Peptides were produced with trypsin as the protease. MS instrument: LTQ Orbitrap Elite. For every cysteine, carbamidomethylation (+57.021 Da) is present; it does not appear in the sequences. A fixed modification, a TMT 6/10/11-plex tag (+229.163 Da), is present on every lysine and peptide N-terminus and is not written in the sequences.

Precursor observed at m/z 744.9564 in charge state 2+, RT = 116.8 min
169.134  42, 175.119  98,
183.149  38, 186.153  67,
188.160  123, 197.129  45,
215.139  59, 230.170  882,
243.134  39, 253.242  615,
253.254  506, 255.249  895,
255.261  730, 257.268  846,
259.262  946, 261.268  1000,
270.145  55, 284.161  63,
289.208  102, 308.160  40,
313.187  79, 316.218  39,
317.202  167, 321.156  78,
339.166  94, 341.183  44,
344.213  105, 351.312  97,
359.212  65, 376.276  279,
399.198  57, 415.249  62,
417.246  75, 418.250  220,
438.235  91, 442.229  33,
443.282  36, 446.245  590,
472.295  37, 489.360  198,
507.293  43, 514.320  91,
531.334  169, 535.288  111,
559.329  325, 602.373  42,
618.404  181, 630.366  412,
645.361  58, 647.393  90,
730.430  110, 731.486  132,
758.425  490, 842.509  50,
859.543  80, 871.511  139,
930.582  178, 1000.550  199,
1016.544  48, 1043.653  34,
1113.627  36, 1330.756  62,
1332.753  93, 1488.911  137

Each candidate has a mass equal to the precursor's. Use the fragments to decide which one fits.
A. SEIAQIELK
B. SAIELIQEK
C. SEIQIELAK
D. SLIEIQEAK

Answer: A
Counting the matched b and y ions gives 14 for A, 5 for B, 7 for C and 3 for D.

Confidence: confident, 99%
Fragment ions:
| m/z | ion |
|---|---|
| 230.170 | whole tag |
| 289.208 | a1 |
| 313.187 | int IAQ |
| 317.202 | b1 |
| 376.276 | y1 |
| 418.250 | a2 |
| 442.229 | int EIAQ |
| 446.245 | b2 |
| 489.360 | y2 |
| 531.334 | a3 |
| 559.329 | b3 |
| 602.373 | a4 |
| 618.404 | y3 |
| 630.366 | b4 |
| 730.430 | a5 |
| 731.486 | y4 |
| 758.425 | b5 |
| 859.543 | y5 |
| 871.511 | b6 |
| 930.582 | y6 |
| 1000.550 | b7 |
| 1113.627 | b8 |
| 1488.911 | precursor |